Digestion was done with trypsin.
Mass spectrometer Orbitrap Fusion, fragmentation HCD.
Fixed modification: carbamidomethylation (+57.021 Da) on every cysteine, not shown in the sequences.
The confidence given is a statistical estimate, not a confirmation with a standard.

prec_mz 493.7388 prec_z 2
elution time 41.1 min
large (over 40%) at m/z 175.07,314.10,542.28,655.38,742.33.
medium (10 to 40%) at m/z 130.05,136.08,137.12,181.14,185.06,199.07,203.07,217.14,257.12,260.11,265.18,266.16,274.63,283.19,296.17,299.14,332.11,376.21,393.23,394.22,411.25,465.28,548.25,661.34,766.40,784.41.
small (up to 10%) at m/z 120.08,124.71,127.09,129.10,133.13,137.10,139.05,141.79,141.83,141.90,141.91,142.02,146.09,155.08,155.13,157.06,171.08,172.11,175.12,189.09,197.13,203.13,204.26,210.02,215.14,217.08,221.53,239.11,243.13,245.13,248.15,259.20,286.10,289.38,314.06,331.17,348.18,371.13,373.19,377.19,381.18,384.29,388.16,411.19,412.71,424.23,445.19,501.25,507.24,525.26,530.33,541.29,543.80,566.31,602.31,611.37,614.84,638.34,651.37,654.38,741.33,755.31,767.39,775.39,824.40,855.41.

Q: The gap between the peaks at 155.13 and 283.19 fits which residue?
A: The peaks are 128.06 apart, matching glutamine (Q) with residue mass 128.06.

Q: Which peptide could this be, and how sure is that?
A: {"DSEIMQQK(+8)": 0.99}

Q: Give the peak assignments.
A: 155.13 -> y1 +K(+8) | 283.19 -> y2 +Q | 411.25 -> y3 +Q | 542.28 -> y4 +M | 784.41 -> y6 +EI | 203.07 -> b2 +DS | 332.11 -> b3 +E | 445.19 -> b4 +I | 137.12 -> y1-H2O | 265.18 -> y2-H2O | 266.16 -> y2-NH3 | 393.23 -> y3-H2O | 394.22 -> y3-NH3 | 525.26 -> y4-NH3 | 638.34 -> y5-NH3 | 766.40 -> y6-H2O | 185.06 -> b2-H2O | 314.10 -> b3-H2O | 175.07 -> a2 | 189.09 -> int. SE-CO | 199.07 -> int. SE-H2O | 215.14 -> int. EI-CO | 217.08 -> int. SE | 217.14 -> int. IM-CO | 243.13 -> int. EI | 245.13 -> int. IM | 257.12 -> int. QQ | 260.11 -> int. MQ | 373.19 -> int. IMQ | 388.16 -> int. MQQ | 501.25 -> int. IMQQ

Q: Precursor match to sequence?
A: Theoretical m/z = 493.7388, thus error = +0.1 ppm.

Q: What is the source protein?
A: Small EDRK-rich factor 2 (SERF2, P84101), residues 40 to 47.